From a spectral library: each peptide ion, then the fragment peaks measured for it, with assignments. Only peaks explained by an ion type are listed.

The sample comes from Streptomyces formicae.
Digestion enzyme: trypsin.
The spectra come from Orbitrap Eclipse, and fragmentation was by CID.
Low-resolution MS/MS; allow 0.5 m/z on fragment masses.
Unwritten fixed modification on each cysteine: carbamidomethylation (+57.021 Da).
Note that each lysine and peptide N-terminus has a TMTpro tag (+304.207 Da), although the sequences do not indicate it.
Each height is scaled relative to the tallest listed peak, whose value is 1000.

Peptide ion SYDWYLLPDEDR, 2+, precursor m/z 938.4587
```
392.19 : 99 "b(1)"
419.19 : 275 "y(3)"
420.19 : 106 "y(3) isotope"
614.23 : 121 "y(5)-NH3"
631.25 : 638 "y(5)"
632.32 : 264 "y(5) isotope"
670.38 : 1000 "b(3)"
671.18 : 296 "b(3) isotope"
744.43 : 254 "y(6)"
745.24 : 113 "y(6) isotope"
856.35 : 179 "b(4)"
857.45 : 239 "y(7)"
858.53 : 120 "y(7) isotope"
1019.47 : 301 "b(5)"
1020.47 : 349 "y(8)"
1021.48 : 156 "y(8) isotope"
1132.52 : 293 "b(6)"
1206.57 : 708 "y(9)"
1245.67 : 525 "b(7)"
1457.74 : 97 "b(9)"
```
Reliability: secure